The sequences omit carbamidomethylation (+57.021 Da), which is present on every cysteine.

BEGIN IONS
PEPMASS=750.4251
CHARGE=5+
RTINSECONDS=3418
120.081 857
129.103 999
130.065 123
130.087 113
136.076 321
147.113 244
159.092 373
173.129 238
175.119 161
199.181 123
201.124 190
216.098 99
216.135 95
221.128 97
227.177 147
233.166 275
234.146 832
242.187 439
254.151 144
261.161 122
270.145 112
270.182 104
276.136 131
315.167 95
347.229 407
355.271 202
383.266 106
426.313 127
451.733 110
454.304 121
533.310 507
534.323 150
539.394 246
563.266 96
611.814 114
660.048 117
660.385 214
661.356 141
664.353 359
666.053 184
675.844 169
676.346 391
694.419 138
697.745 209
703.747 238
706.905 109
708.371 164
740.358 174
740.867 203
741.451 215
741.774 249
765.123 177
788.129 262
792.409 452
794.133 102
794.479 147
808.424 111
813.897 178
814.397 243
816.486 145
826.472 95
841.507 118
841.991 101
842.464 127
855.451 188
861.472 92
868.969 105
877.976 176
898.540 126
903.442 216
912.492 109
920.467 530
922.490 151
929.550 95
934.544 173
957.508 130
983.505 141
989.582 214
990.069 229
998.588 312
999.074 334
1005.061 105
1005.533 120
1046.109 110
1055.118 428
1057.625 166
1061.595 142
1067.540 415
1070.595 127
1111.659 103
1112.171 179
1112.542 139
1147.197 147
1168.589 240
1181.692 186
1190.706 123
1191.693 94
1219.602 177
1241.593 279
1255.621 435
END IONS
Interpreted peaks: y(1)-H2O at 129.103, F immonium at 120.081, y(2) at 234.146, y(7) at 920.467, y(4) at 533.310, y(6) at 792.409, b(2) at 242.187, y(10) at 1255.621, b(19)^2 at 1055.118, y(8) at 1067.540, y(3) at 347.229, y(11)-NH3^2 at 676.346, W immonium at 159.092, y(5) at 664.353, Y immonium at 136.076, b(18)^2 at 998.588, b(5) at 539.394, y(1) at 147.113, y(9) at 1168.589, b(19)^3 at 703.747, internal SI-CO at 173.129, b(18)-NH3^2 at 990.069, y(7)-NH3 at 903.442, b(20)^3 at 741.451, b(18)-H2O^2 at 989.582, b(3) at 355.271, internal SI at 201.124, b(22)-H2O^2 at 1181.692, b(18)^3 at 666.053, b(21)^3 at 765.123, y(11)-H2O^2 at 675.844, internal II at 227.177, internal FQ at 276.136, internal II-CO at 199.181, b(22)^2 at 1190.706, y(1)-NH3 at 130.087, b(19)-H2O^2 at 1046.109, y(7)-H2O^2 at 451.733, b(20)^2 at 1111.659, b(22)^3 at 794.133, y(2)-H2O at 216.135, internal IGGS at 315.167
Candidate sequences:
* IKIIAPPERKYSVWIGGSILASLSTFQQMWISK 90%
Modified residues: none; Error: +8.1 ppm; Explained intensity: 59%; Precursor neutral mass: 3747.089 Da; Order taken from the database: I1-K2, I4-A5, P6-S18

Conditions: Sample from Homo sapiens. The digest was prepared with trypsin. Acquired with HCD fragmentation.